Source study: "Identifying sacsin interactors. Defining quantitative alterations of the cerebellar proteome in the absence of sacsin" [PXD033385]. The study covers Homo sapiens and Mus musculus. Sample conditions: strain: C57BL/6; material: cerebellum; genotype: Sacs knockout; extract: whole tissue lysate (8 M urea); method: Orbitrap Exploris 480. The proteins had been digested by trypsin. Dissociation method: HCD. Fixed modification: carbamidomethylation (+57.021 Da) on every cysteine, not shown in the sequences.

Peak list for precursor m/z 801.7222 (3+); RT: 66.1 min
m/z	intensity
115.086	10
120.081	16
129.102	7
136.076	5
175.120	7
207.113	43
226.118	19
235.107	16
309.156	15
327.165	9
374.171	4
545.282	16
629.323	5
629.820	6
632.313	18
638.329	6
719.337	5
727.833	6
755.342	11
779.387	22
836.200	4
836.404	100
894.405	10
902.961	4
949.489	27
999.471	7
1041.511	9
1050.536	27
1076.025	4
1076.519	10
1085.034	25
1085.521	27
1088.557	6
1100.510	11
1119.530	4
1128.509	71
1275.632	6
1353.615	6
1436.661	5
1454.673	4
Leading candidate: SFSNYRPFEPQTLGFSPSWR
Confidence: near certain
Alternatives: none close
Error: +0.2 ppm
Matched intensity: 89%
Cleavages seen: 13 of 19
Protein match: Selenide, water dikinase 2 (Sephs2, P97364)
Residues: 34-53
Species: Mus musculus
Annotation: 120.081 -> imm. F, 136.076 -> imm. Y, 175.120 -> y1, 207.113 -> a2, 226.118 -> internal-PQ, 235.107 -> b2, 309.156 -> internal-PQT-H2O, 327.165 -> internal-PQT, 374.171 -> internal-PFE, 545.282 -> y4, 629.323 -> y11-H2O^2, 629.820 -> y11-NH3^2, 632.313 -> y5, 638.329 -> y11^2, 719.337 -> b12-NH3^2, 727.833 -> b12^2, 755.342 -> b6, 779.387 -> y6, 836.404 -> y7, 902.961 -> y15^2, 949.489 -> y8, 999.471 -> b8, 1041.511 -> y17^2, 1050.536 -> y9, 1076.025 -> y18-H2O^2, 1076.519 -> y18-NH3^2, 1085.034 -> y18^2, 1100.510 -> a9, 1128.509 -> b9, 1275.632 -> y11, 1353.615 -> b11, 1436.661 -> b12-H2O, 1454.673 -> b12